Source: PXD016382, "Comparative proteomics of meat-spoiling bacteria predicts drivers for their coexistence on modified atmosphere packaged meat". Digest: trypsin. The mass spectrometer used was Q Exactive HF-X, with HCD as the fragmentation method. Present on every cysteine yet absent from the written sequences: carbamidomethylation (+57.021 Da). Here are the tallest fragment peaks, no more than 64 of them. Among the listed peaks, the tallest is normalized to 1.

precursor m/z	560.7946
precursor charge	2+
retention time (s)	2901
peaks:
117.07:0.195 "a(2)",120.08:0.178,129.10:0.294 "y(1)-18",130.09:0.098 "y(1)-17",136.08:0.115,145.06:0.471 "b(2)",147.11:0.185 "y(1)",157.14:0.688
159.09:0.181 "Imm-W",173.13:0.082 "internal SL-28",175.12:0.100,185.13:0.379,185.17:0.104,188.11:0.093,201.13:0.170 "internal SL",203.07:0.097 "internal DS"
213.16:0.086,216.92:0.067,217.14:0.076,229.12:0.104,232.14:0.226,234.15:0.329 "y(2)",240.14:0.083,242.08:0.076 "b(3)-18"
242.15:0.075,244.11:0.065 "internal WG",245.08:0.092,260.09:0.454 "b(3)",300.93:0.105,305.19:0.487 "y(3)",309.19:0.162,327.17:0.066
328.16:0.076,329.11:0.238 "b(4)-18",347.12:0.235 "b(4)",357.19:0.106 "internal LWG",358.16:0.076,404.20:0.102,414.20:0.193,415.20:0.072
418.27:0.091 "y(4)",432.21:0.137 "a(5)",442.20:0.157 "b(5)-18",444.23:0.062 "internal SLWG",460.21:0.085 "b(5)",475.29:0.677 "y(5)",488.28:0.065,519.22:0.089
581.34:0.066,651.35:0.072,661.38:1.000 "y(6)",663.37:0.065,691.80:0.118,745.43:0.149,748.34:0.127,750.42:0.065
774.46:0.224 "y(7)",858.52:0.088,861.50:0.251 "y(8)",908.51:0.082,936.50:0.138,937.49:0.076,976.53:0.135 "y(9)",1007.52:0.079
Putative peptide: SGDSLWGIASK
Estimated probability: 0.99
Other candidates: none found
Chemical formula: C49H77N13O17
Mass error: +16.6 ppm
Bond coverage: 9 of 10
From protein: Peptidoglycan hydrolase (RAK27_15350, A0AAW9KA68)
Position in protein: 354-364
Protein's organism: Carnobacterium maltaromaticum
Observed mass: 1119.575 Da
Residues whose order the peaks leave open: S1-G2
Likely also present: IAGEVLDTFR (2+, m/z 560.81): 175.12 = y(1), 185.13 = b(2), 242.15 = b(3), 651.35 = y(5), 750.42 = y(6), 936.50 = y(8), 1007.52 = y(9)